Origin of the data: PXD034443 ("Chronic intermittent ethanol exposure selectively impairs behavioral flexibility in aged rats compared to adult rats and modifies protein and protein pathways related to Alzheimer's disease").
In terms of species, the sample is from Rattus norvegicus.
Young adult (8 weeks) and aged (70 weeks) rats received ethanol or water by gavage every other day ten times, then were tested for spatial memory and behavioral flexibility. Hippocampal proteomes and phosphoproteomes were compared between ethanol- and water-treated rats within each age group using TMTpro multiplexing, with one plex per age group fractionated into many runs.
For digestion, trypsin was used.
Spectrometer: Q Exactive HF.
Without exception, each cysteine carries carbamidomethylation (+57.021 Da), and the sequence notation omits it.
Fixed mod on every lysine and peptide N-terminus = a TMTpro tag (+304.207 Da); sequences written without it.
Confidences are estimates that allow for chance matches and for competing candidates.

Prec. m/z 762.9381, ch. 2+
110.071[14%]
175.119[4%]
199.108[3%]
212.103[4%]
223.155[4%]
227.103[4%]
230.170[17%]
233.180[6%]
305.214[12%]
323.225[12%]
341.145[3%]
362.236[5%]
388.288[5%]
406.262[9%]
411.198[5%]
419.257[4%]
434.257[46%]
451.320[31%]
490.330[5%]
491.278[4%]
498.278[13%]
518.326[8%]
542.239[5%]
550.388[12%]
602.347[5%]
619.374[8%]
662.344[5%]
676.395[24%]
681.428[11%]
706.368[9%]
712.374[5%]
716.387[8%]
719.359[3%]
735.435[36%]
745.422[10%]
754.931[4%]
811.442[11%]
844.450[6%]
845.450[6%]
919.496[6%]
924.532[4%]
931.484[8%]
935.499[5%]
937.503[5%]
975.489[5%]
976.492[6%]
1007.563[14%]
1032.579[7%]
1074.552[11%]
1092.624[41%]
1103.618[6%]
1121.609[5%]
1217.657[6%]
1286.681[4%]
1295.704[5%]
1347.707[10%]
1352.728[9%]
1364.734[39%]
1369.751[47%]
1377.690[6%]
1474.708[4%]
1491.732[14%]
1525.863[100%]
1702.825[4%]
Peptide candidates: {"EPANQMVK": "firm, 99%"}
Modified residues: only the fixed ones; Error: -0.7 ppm; Matched intensity: 22%; Precursor neutral mass: 1523.862 Da; Specificity: one end was not made by the enzyme; Stretches of unproven order: P2-A3
Identified fragments: b1+ = 434.257, y1+ = 451.320, y2+ = 550.388, whole tag = 305.214, y3+ = 681.428, b7+ = 1074.552, a1+ = 406.262, b4+ = 716.387, b6+ isotope = 976.492, b5+ isotope = 845.450, b5+ = 844.450, b3+ = 602.347, b6+ = 975.489